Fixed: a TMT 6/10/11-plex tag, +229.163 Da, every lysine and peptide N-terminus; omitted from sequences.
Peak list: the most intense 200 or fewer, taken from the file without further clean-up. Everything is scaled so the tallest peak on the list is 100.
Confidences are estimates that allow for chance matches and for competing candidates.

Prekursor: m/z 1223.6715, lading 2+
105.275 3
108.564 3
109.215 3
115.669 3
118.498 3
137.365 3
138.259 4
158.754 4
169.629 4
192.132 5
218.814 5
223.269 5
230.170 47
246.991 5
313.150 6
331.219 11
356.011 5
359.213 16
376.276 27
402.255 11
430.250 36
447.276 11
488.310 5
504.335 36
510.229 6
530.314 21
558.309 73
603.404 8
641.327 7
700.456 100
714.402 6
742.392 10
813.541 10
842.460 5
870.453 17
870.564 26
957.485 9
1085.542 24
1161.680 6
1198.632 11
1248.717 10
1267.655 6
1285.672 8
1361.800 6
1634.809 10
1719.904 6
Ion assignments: 230.170 intact tag | 313.150 int. QPS | 331.219 a1 | 359.213 b1 | 376.276 y1 | 402.255 a2 | 430.250 b2 | 504.335 y2 | 530.314 a3 | 558.309 b3 | 603.404 y3 | 641.327 int. PSQSQI | 700.456 y4 | 714.402 a5 | 742.392 b5 | 813.541 y5 | 842.460 a6 | 870.453 b6 | 870.564 y6 | 957.485 b7 | 1085.542 b8 | 1161.680 y8 | 1198.632 b9 | 1248.717 y9 | 1267.655 b10-H2O | 1361.800 y10
Leading candidate: EAQPSQSQISYQGLPVQK
Probability: 99%
Other contenders: none
Chemical formula: C102[13C]8H178N26[15N]2O34 | Calculated mass: 2445.3269 Da | Precursor mass error: +0.6 ppm | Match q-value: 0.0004

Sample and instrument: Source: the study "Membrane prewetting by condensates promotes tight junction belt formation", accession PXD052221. Sample: Canis lupus familiaris. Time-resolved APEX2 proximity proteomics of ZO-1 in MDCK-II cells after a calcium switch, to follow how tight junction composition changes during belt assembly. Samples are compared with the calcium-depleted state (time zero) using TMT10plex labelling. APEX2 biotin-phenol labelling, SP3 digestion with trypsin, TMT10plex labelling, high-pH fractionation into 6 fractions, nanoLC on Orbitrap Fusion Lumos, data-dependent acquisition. Recorded for this sample: strain: MDCK-II. The digestion used trypsin. The spectra were recorded on Orbitrap Fusion Lumos.